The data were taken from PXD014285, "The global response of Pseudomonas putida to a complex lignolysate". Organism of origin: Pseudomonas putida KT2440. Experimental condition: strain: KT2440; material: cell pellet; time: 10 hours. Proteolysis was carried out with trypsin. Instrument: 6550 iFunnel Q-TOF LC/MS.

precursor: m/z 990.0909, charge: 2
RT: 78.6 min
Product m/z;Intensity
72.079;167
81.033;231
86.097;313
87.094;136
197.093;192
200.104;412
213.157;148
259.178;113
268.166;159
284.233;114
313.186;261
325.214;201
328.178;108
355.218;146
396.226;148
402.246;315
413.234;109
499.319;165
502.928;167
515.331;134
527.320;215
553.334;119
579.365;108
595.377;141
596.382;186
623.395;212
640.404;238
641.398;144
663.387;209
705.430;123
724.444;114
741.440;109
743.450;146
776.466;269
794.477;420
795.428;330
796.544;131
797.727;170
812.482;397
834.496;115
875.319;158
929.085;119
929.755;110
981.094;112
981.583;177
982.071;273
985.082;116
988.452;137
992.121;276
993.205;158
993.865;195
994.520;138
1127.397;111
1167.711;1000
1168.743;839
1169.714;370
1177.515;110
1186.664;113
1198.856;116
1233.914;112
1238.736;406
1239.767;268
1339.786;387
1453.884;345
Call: AQLLTLTAPELTVLIGGLR
Confidence: 0.90
Close rivals: none in contention
PTMs: none
Precursor error: -7.8 ppm
Intensity explained: 37%
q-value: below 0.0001
Protein: Catalase-peroxidase (katG, Q88GQ0)
Taxon: Pseudomonas putida
Measured neutral mass: 1978.167 Da
Residues the ladder does not order: A1-Q2, L4-T5, P9-L14, G16-R19
Peaks accounted for: Imm-V at 72.079; Imm-L/I at 86.097; b2 at 200.104; b3 at 313.186; y4 at 402.246; y5 at 515.331; b5 at 527.320; b6 at 640.404; b7 at 741.440; b8-18 at 794.477; b8 at 812.482; precursor-18(2+) at 981.094; precursor-17(2+) at 981.583; y11 at 1167.711; y12 at 1238.736; y13 at 1339.786